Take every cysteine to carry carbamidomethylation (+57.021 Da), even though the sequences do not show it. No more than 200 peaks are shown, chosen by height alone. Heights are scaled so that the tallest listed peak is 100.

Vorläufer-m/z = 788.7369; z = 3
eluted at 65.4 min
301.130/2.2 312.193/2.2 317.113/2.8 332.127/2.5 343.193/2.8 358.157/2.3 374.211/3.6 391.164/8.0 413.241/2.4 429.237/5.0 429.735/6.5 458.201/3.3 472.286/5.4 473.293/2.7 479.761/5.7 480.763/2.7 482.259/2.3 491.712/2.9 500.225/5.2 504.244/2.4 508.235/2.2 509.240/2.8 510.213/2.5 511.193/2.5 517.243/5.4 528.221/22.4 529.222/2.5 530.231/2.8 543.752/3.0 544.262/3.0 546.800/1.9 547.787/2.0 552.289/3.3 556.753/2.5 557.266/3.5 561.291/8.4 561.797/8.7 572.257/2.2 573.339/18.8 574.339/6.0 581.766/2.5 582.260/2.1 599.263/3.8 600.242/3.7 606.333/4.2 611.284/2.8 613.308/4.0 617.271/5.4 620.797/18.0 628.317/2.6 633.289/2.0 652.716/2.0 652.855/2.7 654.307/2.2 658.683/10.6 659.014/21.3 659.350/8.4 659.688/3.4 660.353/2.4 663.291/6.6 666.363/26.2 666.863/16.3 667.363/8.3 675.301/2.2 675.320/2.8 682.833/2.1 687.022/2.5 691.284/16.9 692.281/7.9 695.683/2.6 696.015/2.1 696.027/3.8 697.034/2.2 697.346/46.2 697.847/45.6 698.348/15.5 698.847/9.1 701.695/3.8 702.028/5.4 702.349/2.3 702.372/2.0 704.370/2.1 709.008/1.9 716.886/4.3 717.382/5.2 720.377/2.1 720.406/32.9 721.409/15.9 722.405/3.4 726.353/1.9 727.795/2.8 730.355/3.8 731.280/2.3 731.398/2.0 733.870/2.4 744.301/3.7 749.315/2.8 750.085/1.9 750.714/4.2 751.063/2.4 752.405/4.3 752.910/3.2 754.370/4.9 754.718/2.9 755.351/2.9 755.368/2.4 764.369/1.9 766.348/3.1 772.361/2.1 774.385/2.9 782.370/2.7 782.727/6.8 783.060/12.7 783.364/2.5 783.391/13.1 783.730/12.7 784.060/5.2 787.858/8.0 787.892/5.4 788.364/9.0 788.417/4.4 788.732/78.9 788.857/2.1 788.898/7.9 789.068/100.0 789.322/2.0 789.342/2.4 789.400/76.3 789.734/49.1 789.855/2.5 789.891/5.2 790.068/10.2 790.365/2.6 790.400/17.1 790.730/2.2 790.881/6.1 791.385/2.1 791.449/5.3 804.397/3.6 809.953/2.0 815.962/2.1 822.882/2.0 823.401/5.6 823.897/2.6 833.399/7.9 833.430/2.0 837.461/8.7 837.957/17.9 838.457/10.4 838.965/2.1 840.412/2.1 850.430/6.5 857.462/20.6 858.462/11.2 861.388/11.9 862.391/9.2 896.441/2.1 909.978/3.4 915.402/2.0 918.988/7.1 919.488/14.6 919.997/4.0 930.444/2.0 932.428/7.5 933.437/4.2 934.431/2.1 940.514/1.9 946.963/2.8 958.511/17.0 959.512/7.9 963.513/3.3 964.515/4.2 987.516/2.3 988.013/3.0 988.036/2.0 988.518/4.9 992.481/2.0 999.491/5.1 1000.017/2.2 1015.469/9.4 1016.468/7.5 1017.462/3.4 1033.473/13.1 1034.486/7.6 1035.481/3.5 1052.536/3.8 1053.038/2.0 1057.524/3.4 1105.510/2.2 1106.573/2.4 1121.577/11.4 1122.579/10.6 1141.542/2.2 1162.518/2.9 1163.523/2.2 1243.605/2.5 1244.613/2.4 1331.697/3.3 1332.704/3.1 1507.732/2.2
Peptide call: NFEHYGLATPIYTHFTSPIR
ID confidence: 99%
Modified residues: none
Calculated mass: 2363.1699 Da
Error: +8.0 ppm
Share of listed intensity explained: 64%
Bond coverage: 14 of 19
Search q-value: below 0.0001
Measured neutral mass: 2363.189 Da
Order not fixed by the main ion series: G6-L7, P10-I11, S17-R20
Interpreted peaks:
prec^3 isotope	789.068
prec^3	788.732
prec^3 2nd isotope	789.400
prec^3 3rd isotope	789.734
y6	720.406
y11^2	666.363
b4	528.221
y17^3 isotope	659.014
y7	857.462
y5	573.339
y8	958.511
b5	691.284
y11^2 isotope	666.863
y6 isotope	721.409
y16^2 isotope	919.488
prec-NH3^3 isotope	783.391
b9	1033.473
prec-NH3^3	783.060
prec-NH3^3 2nd isotope	783.730
b7	861.388
y9	1121.577
y7 isotope	858.462
y17^3	658.683
y9 isotope	1122.579
b9-H2O	1015.469
b7 isotope	862.391
y9^2 isotope	561.797
y15^2	837.461
y9^2	561.291
y17^3 2nd isotope	659.350
y11^2 2nd isotope	667.363
b3	391.164
b5 isotope	692.281
y8 isotope	959.512
a7	833.399
b8	932.428
b9-H2O isotope	1016.468
y16^2	918.988
prec-H2O^3	782.727
a5	663.291
y5 isotope	574.339
y8^2	479.761
b9^2	517.243
y18^3 isotope	702.028
y4	472.286
y12^2 isotope	717.382
a4	500.225
prec-NH3^3 3rd isotope	784.060
y7^2	429.237
y17^2 2nd isotope	988.518
b13^2	754.370
y13^2	752.405
y12^2	716.886
b8 isotope	933.437
y19^3	750.714
y16^2 2nd isotope	919.997
b11-H2O^2	613.308
y18^3	701.695
internal PIY	374.211
y16-H2O^2	909.978
y17^3 3rd isotope	659.688
b9-H2O 2nd isotope	1017.462
b8-NH3^2	458.201
y9-H2O^2	552.289
y11	1331.697
y13^2 isotope	752.910
y11 isotope	1332.704
y17^2 isotope	988.013
b16^2	946.963
y4 isotope	473.293
b4-NH3	511.193
b10-H2O^2	556.753
b4-H2O	510.213
b4 isotope	529.222
b11	1243.605
b11 isotope	1244.613
y17^2	987.516
b6-NH3	731.280
internal HY	301.130
b13	1507.732
internal TPI	312.193
b9-H2O^2	508.235
b15^2	896.441
b8-NH3	915.402
b14^2	822.882
y8-H2O	940.514

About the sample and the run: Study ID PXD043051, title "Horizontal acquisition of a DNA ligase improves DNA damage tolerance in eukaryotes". The sample comes from Adineta vaga. The sample: material: whole animal soluble protein extract. The peptides result from digestion with trypsin. Spectra from timsTOF Pro.